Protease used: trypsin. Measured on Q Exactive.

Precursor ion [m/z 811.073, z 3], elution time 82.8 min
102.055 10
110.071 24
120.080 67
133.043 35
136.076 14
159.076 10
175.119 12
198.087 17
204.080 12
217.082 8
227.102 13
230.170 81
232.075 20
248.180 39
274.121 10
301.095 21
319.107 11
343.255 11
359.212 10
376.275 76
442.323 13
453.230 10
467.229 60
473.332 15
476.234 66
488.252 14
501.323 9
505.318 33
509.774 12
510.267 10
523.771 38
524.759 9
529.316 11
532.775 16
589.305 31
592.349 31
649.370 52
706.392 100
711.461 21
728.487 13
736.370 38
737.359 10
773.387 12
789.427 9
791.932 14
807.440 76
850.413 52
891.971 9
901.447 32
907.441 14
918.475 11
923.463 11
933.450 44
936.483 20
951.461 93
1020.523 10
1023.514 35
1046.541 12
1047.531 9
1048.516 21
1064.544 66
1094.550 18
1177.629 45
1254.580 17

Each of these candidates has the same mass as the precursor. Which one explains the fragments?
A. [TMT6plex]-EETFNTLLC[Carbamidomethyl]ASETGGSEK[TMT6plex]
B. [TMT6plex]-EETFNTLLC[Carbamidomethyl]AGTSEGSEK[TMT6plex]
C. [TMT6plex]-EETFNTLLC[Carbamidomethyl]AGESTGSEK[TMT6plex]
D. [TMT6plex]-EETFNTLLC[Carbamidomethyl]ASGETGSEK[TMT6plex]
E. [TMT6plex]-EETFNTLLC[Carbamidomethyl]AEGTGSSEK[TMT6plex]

A, that is, [TMT6plex]-EETFNTLLC[Carbamidomethyl]ASETGGSEK[TMT6plex]. b and y ions that find a matching peak: 18 for A, 15 for B, 15 for C, 16 for D and 14 for E.

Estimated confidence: 99%
What each peak is:
y1 +K[TMT6plex] 376.275
y2 +E 505.318
y3 +S 592.349
y4 +G 649.370
y5 +G 706.392
y6 +T 807.440
y7 +E 936.483
y8 +S 1023.514
y9 +A 1094.550
y10 +C[Carbamidomethyl] 1254.580
b1 +[TMT6plex]-E 359.212
b2 +E 488.252
b3 +T 589.305
b4 +F 736.370
b5 +N 850.413
b6 +T 951.461
b7 +L 1064.544
b8 +L 1177.629
y6-H2O 789.427
y7-H2O 918.475
b6-H2O 933.450
b7-H2O 1046.541
a6 923.463
int AS 159.076
int C[Carbamidomethyl]A-CO 204.080
int SE 217.082
int C[Carbamidomethyl]A 232.075
int LC[Carbamidomethyl] 274.121
int C[Carbamidomethyl]AS-H2O 301.095
int C[Carbamidomethyl]AS 319.107
imm(E) 102.055
imm(F) 120.080
imm(C(cam)) 133.043
tag ion 230.170